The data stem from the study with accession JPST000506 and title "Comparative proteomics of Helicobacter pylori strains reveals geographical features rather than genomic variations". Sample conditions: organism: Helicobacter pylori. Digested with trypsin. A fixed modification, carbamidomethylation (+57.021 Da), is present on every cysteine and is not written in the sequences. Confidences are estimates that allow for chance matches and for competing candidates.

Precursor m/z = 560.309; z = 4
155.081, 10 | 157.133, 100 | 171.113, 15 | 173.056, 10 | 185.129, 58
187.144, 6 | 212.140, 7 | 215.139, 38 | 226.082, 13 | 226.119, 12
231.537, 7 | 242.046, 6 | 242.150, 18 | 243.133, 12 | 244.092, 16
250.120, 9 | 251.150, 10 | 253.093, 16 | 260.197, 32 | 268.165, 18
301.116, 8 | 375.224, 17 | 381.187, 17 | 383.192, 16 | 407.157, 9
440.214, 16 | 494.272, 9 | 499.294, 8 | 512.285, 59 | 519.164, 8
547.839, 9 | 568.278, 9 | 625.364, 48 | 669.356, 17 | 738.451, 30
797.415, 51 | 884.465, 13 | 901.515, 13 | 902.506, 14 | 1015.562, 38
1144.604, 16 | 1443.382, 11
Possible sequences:
* KTPGLDGAGIALENYLLHDKI, 0.99
Intensity explained: 89%
From protein: Glucokinase (glk, O25731)
Position in protein: 316-336
Species: Helicobacter pylori
Observed mass: 2237.207 Da
Annotated peaks:
155.081, 10 (int PG) | 157.133, 100 (int IA-CO) | 171.113, 15 (int GL) | 173.056, 10 (int DG) | 185.129, 58 (int IA)
187.144, 6 (unknown) | 212.140, 7 (b2-H2O) | 215.139, 38 (int LE-CO) | 226.082, 13 (int EN-H2O) | 226.119, 12 (unknown)
231.537, 7 (unknown) | 242.046, 6 (unknown) | 242.150, 18 (int AGI) | 243.133, 12 (int LE) | 244.092, 16 (int EN)
250.120, 9 (unknown) | 251.150, 10 (int LH) | 253.093, 16 (int HD) | 260.197, 32 (y2) | 268.165, 18 (int PGL)
301.116, 8 (int DGAG) | 375.224, 17 (y3) | 381.187, 17 (int HDK) | 383.192, 16 (int PGLD) | 407.157, 9 (int ENY)
440.214, 16 (int PGLDG) | 494.272, 9 (y4-H2O) | 499.294, 8 (unknown) | 512.285, 59 (y4) | 519.164, 8 (unknown)
547.839, 9 (unknown) | 568.278, 9 (unknown) | 625.364, 48 (y5) | 669.356, 17 (b7) | 738.451, 30 (y6)
797.415, 51 (b9) | 884.465, 13 (unknown) | 901.515, 13 (y7) | 902.506, 14 (y7 M+1) | 1015.562, 38 (y8)
1144.604, 16 (y9) | 1443.382, 11 (unknown)